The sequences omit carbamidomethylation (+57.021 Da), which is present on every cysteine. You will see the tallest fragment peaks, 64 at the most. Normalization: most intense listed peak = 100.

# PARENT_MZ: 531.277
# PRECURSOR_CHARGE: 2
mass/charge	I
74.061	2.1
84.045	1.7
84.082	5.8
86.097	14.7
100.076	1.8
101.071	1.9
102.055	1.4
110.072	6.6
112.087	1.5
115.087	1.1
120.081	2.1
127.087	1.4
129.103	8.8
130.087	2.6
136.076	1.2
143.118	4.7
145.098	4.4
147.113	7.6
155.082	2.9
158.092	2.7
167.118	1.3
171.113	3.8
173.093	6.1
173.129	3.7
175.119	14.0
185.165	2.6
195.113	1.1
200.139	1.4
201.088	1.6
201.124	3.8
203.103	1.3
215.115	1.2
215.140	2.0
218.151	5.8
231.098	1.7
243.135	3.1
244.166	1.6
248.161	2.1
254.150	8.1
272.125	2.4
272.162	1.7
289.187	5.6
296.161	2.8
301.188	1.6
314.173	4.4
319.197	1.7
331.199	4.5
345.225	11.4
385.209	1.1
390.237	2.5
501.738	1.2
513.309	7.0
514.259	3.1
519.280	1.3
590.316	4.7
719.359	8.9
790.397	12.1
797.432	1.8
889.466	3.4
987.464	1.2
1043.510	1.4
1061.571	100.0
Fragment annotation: 147.11 y1, 248.16 y2, 319.20 y3, 390.24 y4, 519.28 y5, 590.32 y6, 719.36 y7, 790.40 y8, 889.47 y9, 173.09 b2, 272.16 b3, 129.10 y1-H2O, 130.09 y1-NH3, 301.19 y3-H2O, 155.08 b2-H2O, 254.15 b3-H2O, 145.10 a2, 244.17 a3, 272.13 int(AEA), 74.06 Imm-T, 84.05 Imm-E-H2O, 84.08 Imm-K-NH3, 102.06 Imm-E
Top candidate: ATVAEAEAATK (prob. 99%)
Chemical formula: C44H76N12O18; Cleavages seen: 9 of 10; Protein match: Large ribosomal subunit protein bL17 (rplQ, A0ABY3Z470); Neutral mass: 1060.539 Da; Residues the ladder does not order: A1-T2

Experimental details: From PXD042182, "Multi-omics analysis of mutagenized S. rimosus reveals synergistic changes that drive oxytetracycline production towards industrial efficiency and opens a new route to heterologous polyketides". The sample comes from Streptomyces rimosus subsp. rimosus. Experimental condition: material: cells. The peptides result from digestion with trypsin. Source instrument: Q Exactive HF. Fragment m/z values are singly charged equivalents where a charge could be assigned, and as recorded otherwise.